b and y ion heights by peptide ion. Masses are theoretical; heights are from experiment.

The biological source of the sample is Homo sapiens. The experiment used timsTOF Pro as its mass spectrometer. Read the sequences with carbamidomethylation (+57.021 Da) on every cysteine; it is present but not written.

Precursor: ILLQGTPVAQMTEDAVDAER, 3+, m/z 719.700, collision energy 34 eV
375.199 591 y3
468.318 768 b4
490.226 652 y4
525.340 605 b5
589.294 584 y5
626.387 605 b6
660.331 231 y6
775.358 714 y7
822.508 421 b8
893.545 190 b9
904.401 999 y8
1005.448 489 y9
1021.604 292 b10
1136.489 598 y10
1264.547 612 y11

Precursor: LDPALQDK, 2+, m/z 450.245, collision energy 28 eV
390.198 496 y3
503.282 595 y4
574.320 999 y5
671.372 405 y6
753.378 484 b7
786.399 392 y7

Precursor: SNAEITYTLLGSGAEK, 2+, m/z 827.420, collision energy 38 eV
402.162 418 b4
404.214 645 y4
515.246 829 b5
548.267 397 y6
661.352 730 y7
774.436 489 y8
875.483 617 y9
1038.547 531 y10
1106.573 361 b10
1139.594 652 y11
1163.594 999 b11
1250.626 184 b12
1252.678 631 y12

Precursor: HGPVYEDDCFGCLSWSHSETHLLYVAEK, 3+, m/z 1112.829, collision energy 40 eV
391.209 837 b4
609.324 999 y5
798.342 380 b7
913.369 434 b8
972.551 542 y8
1030.499 372 y17 2+
1067.923 318 b18 2+
1073.399 697 b9
1212.559 372 y20 2+
1446.113 658 b24 2+
1495.647 759 b25 2+
1531.166 681 b26 2+

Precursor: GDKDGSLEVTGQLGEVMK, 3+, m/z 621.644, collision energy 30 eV
377.222 349 y3
481.752 383 y9 2+
501.741 306 b10 2+
560.231 489 b6
563.286 999 y5
594.281 501 b12 2+
652.350 285 y12 2+
673.315 425 b7
676.370 927 y6
724.377 315 y14 2+
802.358 795 b8
804.428 145 y7
861.450 225 y8
901.426 395 b9
962.498 213 y9
1059.495 255 b11
1061.566 234 y10
1187.554 280 b12

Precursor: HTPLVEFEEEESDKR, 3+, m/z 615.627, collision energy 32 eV
303.214 639 y2
339.184 464 b6 2+
446.704 497 y7 2+
449.251 251 b4
505.273 431 y4
511.225 562 y8 2+
548.319 453 b5
634.315 382 y5
677.362 377 b6
698.815 999 y11 2+
763.358 994 y6
803.883 502 y13 2+
824.430 535 b7
892.401 349 y7
953.473 262 b8
1021.443 388 y8
1168.512 273 y9

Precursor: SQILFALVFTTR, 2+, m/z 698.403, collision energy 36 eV
329.182 999 b3
377.214 358 y3
442.266 290 b4
524.283 279 y4
589.334 390 b5
623.351 235 y5
736.435 577 y6
807.472 163 y7
954.541 255 y8
1067.625 454 y9
1180.709 187 y10

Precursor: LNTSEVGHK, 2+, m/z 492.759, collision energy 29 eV
341.193 410 y3
440.262 999 y4
569.304 729 y5
656.336 559 y6
757.384 380 y7
871.427 819 y8